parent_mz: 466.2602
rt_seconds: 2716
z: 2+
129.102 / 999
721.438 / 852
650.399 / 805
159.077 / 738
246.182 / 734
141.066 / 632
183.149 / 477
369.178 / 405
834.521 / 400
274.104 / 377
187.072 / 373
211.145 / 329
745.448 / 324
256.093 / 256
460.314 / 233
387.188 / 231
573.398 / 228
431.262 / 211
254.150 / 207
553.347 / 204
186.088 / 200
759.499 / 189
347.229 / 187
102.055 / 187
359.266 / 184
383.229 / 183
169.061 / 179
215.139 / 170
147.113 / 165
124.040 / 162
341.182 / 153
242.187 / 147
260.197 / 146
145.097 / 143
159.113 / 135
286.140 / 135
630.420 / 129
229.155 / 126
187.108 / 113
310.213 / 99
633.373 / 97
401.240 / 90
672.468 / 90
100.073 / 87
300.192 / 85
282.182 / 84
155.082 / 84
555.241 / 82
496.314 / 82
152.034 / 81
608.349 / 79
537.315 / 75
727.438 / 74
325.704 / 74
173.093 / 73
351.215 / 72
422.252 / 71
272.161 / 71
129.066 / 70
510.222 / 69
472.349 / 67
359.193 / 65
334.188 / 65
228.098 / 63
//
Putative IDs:
1. GEDGTLIKV (99%)
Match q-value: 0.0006 | Source protein: Mitogen-activated protein kinase-binding protein 1 (MAPKBP1, O60336) | Protein positions: 659-667 | Organism: Homo sapiens | Precursor neutral mass: 930.506 Da | Order taken from the database: G1-E2, K8-V9
Marked peaks: 102.055: imm(E), 159.077: a2, 169.061: b2-18, 187.072: b2, 229.155: y2-17, 246.182: y2, 254.150: internal GTL-18, 272.161: internal GTL, 274.104: a3, 359.266: y3, 387.188: internal DGTL, 472.349: y4, 555.241: b6-18, 573.398: y5, 630.420: y6, 727.438: y7-18, 745.448: y7
Likely co-fragmented peptide: ATSVITIVK (2+, m/z 466.30): 147.113: y1, 173.093: b2, 359.193: b4, 460.314: y4, 672.468: y6, 759.499: y7

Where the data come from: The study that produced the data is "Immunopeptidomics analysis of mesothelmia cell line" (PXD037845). Taxon: Homo sapiens. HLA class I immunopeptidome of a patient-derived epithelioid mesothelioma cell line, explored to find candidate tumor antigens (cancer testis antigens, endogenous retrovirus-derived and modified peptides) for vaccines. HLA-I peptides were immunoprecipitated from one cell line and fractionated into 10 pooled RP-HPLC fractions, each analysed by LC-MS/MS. No digest: the peptides were measured without adding a protease. The mass spectrometer was Orbitrap Fusion.